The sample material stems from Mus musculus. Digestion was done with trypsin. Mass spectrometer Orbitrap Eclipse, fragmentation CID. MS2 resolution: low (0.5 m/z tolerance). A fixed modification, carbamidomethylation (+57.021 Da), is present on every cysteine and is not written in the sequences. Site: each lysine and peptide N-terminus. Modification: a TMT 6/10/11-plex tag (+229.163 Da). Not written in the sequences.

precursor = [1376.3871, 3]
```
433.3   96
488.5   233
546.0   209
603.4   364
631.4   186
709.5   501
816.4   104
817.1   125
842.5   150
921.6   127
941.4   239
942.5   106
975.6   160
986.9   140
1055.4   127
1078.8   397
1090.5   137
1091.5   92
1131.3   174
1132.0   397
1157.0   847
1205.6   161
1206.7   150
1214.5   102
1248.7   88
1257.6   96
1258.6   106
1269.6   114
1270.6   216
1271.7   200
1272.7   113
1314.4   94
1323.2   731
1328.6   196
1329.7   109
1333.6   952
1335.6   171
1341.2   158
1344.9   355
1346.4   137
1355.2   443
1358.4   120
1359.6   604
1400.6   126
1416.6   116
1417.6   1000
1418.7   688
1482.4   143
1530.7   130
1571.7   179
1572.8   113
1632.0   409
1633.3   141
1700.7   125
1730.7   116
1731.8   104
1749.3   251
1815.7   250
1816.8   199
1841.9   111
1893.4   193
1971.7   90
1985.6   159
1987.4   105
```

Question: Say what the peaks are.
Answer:
488.5 → y6++
546.0 → y7++
603.4 → y8++
631.4 → b4
709.5 → y10++
816.4 → y12++
842.5 → b6
941.4 → b7
942.5 → b7 isotope
975.6 → y6
1055.4 → b8
1078.8 → b19++
1090.5 → y7
1091.5 → y7 isotope
1157.0 → y18++
1205.6 → y8
1206.7 → y8 isotope
1214.5 → y19++
1248.7 → b22++
1257.6 → b10
1269.6 → y20-H2O++
1328.6 → b11
1329.7 → b11 isotope
1400.6 → y10-NH3 or y23++
1417.6 → y10
1418.7 → y10 isotope
1530.7 → y11
1571.7 → b14
1572.8 → b14 isotope
1632.0 → y12
1700.7 → b15 or y29++
1730.7 → y13
1731.8 → y13 isotope
1749.3 → y30++
1815.7 → b16
1816.8 → b16 isotope
1841.9 → y14-NH3
1893.4 → y33++

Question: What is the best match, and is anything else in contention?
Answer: INSSPNVNTTASGVEDLNIIQVTIPDDDNERLSK - 0.99

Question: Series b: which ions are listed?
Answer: b4, b6, b7, b8, b10, b11, b14, b16, b19 and b22.